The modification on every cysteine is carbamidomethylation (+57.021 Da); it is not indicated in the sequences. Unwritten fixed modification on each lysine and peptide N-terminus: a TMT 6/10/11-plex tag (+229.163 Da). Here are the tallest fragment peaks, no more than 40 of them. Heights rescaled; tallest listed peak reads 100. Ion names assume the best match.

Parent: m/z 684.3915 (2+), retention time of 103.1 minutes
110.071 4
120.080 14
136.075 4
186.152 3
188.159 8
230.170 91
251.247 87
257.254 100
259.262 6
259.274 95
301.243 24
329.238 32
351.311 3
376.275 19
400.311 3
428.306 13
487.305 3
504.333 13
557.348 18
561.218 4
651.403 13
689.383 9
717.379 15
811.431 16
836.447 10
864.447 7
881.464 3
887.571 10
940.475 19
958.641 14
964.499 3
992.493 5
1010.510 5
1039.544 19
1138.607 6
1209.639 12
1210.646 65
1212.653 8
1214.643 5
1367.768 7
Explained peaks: 376.275 = y1 +K, 504.333 = y2 +Q, 651.403 = y3 +F, 811.431 = y4 +C, 940.475 = y5 +E, 1039.544 = y6 +V, 329.238 = b1 +V, 428.306 = b2 +V, 557.348 = b3 +E, 717.379 = b4 +C, 864.447 = b5 +F, 487.305 = y2-NH3, 301.243 = a1, 400.311 = a2, 689.383 = a4, 836.447 = a5, 1367.768 = prec, 120.080 = imm. F, 230.170 = cleaved tag
Possible identities:
1. VVECFQK (99%)
PTMs: only the fixed ones; Molecular formula: C56[13C]8H104N12[15N]2O16S; Theoretical neutral mass: 1366.7685 Da; Mass error: -0.0 ppm; Bond coverage: 6 of 6; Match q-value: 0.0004; Organism: Mytilus galloprovincialis; Neutral mass: 1366.768 Da; Order not fixed by the main ion series: none

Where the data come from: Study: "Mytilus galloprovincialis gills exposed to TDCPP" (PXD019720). The biological source of the sample is Mytilus galloprovincialis. Sample conditions: run type: fraction series; material: gills; mixed conditions: control, solvent control (acetone) and TDCPP 10 µg/L at 7 and 28 days; extract: high pH reversed-phase peptide fraction; fraction: fraction 5. The enzyme used for digestion was trypsin. Source instrument: LTQ Orbitrap Elite.